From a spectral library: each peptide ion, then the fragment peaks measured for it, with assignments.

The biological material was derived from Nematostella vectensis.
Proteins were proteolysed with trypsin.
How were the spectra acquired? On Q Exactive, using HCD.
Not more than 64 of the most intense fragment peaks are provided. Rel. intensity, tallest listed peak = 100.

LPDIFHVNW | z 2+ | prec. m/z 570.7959
1027.491	5 = y8+
930.447	8 = y7+
824.399	6
823.412	5
815.419	4 = y6+
726.355	4
723.381	4 = b6+
709.369	9 = internal-PDIFHV
702.335	4 = y5+
612.317	6
610.295	9 = internal-PDIFH
582.302	4
555.266	6 = y4+
514.253	21 = y8++
513.245	7 = internal-DIFH
505.742	5 = y8-NH3++
491.744	4
417.196	3
412.208	17
398.217	5 = internal-IFH
384.202	5 = internal-FHV
340.260	6
326.244	9
326.169	10 = b3+
319.140	11 = y2+
305.653	4
302.113	11 = y2-NH3+
285.134	5 = internal-FH
285.088	5
237.135	4 = internal-HV
227.175	13
219.079	6
215.139	6
214.119	5 = internal-VN
213.160	16
213.087	14 = internal-PD
211.144	12 = b2+
205.097	10 = y1+
201.123	5
199.181	5
197.128	4
188.071	15
187.108	15
185.165	7
185.129	4
185.092	4 = internal-PD-CO
183.149	15 = a2+
171.077	4
169.134	4
159.092	37 = immonium W
157.133	3
147.113	3
136.076	9
133.061	12
130.065	4
129.102	7
120.081	43 = immonium F
110.072	8 = immonium H
104.053	3
102.055	3
87.056	6 = immonium N
86.097	100 = immonium L/I
84.081	4
84.045	5
Confidence: secure

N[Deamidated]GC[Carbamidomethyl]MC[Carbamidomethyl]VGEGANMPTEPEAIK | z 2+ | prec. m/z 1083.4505
1702.782	8 = y16+
1550.642	6
1542.752	16 = y15+
1443.679	56 = y14+
1403.592	7
1402.575	7
1386.654	12 = y13+
1282.436	10 = b12+
1259.637	10
1257.610	34 = y12+
1200.602	10 = y11+
1129.560	20 = y10+
1125.470	7
1015.512	19 = y9+
964.426	10
946.420	8
909.285	8 = b8+
884.471	92 = y8+
865.359	12
850.424	14
847.355	19
846.355	6
829.341	15
766.300	6
748.278	11
747.282	7
738.366	8
730.274	20
729.274	8
723.225	12 = b6+
686.378	9 = y6+
647.236	9
632.219	7
625.281	10 = internal-PTEPEA
624.156	16 = b5+
619.235	8
557.329	100 = y5+
554.243	7 = internal-PTEPE
548.157	8
535.204	7
501.175	12
499.167	10
498.166	9
481.154	9
464.127	13 = b4+
444.246	14
411.223	12 = internal-PEAI
410.167	8
402.108	6
388.128	13
387.133	9
383.228	8
373.117	7
333.086	38 = b3+
331.233	11 = y3+
305.091	6 = a3+
298.140	21 = internal-PEA
292.078	14 = internal-C[Carbamidomethyl]M
290.080	9
242.077	9
232.111	8
228.133	12
227.103	8 = internal-EP
200.139	22
Confidence: secure

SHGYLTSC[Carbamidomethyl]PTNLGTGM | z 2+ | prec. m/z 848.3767
1388.614	18 = b13+
1331.608	36 = b12+
1218.519	38 = b11+
1190.537	7
1104.474	7 = b10+
1086.463	9 = b10-H2O+
984.515	8
972.501	17
906.377	75 = b8+
888.364	44 = b8-H2O+
790.377	27 = y8+
773.351	7 = y8-NH3+
772.363	9 = y8-H2O+
763.371	7
756.338	7
746.347	20 = b7+
728.336	27 = b7-H2O+
710.325	10
673.297	6
666.812	9
666.302	28 = b12++
659.311	35 = b6+
657.790	7 = b12-NH3++
641.304	19 = b6-H2O+
639.784	6
610.258	6
600.763	14 = b11-H2O++
595.270	7
592.269	8 = y6+
558.268	50 = b5+
546.278	8
543.741	7 = b10-H2O++
540.257	8 = b5-H2O+
530.272	8 = a5+
478.231	20 = y5+
460.222	23 = y5-H2O+
445.185	50 = b4+
426.234	10 = internal-PTNL
417.188	19 = a4+
365.149	21 = y4+
347.137	74 = y4-H2O+
313.150	30 = internal-PTN
308.128	34 = y3+
303.112	9
295.139	9 = internal-PTN-H2O
286.085	16
285.154	10 = internal-NLG
282.119	46 = b3+
272.160	7 = internal-LGT
248.068	6 = internal-SC[Carbamidomethyl]
228.134	9 = internal-NL
225.098	91 = b2+
208.071	8
207.079	100 = y2+
199.107	9 = internal-PT
198.088	9
195.087	6 = internal-HG
181.097	18 = internal-PT-H2O
171.113	10 = internal-LG
159.077	43 = internal-GT
150.058	48 = y1+
136.075	7 = immonium Y
133.043	19 = immonium C(cam)
129.102	9
Confidence: secure

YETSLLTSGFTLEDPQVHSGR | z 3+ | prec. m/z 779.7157
1530.722	12
1529.749	13
1442.705	15 = b13+
1238.611	33 = y11+
1137.564	35 = y10+
1024.481	52 = y9+
1023.018	14 = y19++
1005.476	12
1004.493	13
990.556	13
950.491	12
908.467	14
899.436	17
895.437	44 = b8+
889.442	25
888.443	12
882.953	10
872.435	28 = y16++
849.902	14
841.397	16
840.894	14
816.395	39 = y15++ isotope
815.894	34 = y15++
807.398	10
795.380	28
790.440	14
765.370	24 = y14++
727.347	11
722.360	20 = y13++ isotope
721.853	15 = y13++
670.804	19
648.313	11
619.810	12 = y11++
589.303	14
576.265	14 = b5-H2O+
555.306	18
549.246	10
502.206	11
463.183	12 = b4-H2O+
456.233	61 = y4+
394.161	19 = b3+
390.709	31 = y7++
376.147	12 = b3-H2O+
365.181	10
331.143	21
319.173	36 = y3+
302.172	15 = internal-TSL
293.113	82 = b2+
284.161	29 = internal-TSL-H2O
283.140	20
265.118	100 = a2+
262.118	14
232.141	11 = y2+
226.119	11 = internal-PQ
218.059	13
215.139	21 = internal-LT
212.103	20
202.086	15
201.123	11 = internal-SL
197.128	10 = internal-LT-H2O
187.144	14 = internal-LT-CO
175.119	12 = y1+
173.129	13 = internal-SL-CO
171.076	11
Confidence: secure